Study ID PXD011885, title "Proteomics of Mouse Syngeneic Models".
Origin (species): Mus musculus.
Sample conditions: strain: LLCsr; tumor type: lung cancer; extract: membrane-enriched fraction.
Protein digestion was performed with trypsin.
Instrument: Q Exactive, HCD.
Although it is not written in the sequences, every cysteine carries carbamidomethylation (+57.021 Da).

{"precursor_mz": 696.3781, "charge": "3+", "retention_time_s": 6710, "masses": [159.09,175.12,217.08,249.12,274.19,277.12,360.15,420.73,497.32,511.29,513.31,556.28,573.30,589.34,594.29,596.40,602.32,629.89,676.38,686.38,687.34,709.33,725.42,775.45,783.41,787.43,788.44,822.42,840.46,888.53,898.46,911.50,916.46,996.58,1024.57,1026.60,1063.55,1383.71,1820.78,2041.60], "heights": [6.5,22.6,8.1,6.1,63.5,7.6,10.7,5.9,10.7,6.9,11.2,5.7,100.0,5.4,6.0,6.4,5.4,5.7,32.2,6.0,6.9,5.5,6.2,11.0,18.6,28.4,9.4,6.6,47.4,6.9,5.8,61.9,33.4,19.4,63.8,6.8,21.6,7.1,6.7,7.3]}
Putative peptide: RAGLVVEDALFETLPSDVR [0.99]
PTMs: none
Molecular formula: C92H151N25O30
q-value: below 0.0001
Taxon: Mus musculus
Neutral mass: 2086.112 Da
Order not shown by the fragments: R1-V5, P15-D17
Peak assignments: 573.30 = y5 | 1024.57 = b10 | 274.19 = y2 | 911.50 = b9 | 840.46 = b8 | 916.46 = y8 | 787.43 = y7 | 175.12 = y1 | 1063.55 = y9 | 996.58 = a10 | 497.32 = b5 | 277.12 = internal FE | 1383.71 = b13-H2O | 596.40 = b6 | 725.42 = b7 | 249.12 = internal FE-CO | 686.38 = y6 | 420.73 = b8^2 | 898.46 = y8-H2O | 556.28 = y5-NH3